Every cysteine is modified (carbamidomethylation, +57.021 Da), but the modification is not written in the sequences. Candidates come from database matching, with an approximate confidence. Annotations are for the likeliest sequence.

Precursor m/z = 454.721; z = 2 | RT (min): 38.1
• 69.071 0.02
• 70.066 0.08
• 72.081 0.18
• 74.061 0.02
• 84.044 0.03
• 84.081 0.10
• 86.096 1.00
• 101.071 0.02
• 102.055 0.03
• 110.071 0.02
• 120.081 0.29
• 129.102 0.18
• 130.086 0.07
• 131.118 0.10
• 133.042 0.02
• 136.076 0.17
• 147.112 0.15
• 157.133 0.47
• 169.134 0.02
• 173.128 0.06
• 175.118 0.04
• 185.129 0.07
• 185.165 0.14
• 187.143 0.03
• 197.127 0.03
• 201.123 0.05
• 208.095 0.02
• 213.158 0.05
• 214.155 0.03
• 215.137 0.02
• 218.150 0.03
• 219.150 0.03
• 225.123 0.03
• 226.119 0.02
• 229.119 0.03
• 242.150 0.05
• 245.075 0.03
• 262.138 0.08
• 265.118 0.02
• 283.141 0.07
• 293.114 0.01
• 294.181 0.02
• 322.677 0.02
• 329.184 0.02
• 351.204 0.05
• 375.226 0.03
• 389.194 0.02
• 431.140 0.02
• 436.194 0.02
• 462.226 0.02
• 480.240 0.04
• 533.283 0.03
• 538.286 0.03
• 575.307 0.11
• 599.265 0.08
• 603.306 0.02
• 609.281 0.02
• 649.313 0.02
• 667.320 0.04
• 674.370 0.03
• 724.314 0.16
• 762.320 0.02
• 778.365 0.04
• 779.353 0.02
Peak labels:
84.044,imm E-H2O
84.081,imm K-NH3
86.096,imm L/I
102.055,imm E
120.081,imm F
129.102,y1-H2O
130.086,y1-NH3
147.112,y1
157.133,a2
185.129,b2
201.123,internal ID-CO
229.119,internal ID
245.075,internal DE
294.181,y2
351.204,y3
431.140,internal DEEG
462.226,y4-H2O
480.240,y4
609.281,y5
724.314,y6
762.320,b7
Peptide candidates:
1. AIDEEGFK 0.99
Formula: C40H61N9O15
Explained intensity: 60%
Cleavages seen: 6 of 7
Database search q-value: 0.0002
Protein match: Replication factor C subunit 1 (RFC1, P38630)
Species: Saccharomyces cerevisiae
Measured neutral mass: 907.427 Da

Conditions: Biological source: Saccharomyces cerevisiae. Sample details: strain: S288c (ATCC 204508); material: tryptic digest of whole cells with spiked-in protein digests; spike-in mixture: sample 1. Proteolysis: trypsin. Precursors were fragmented using HCD; instrument: Q Exactive.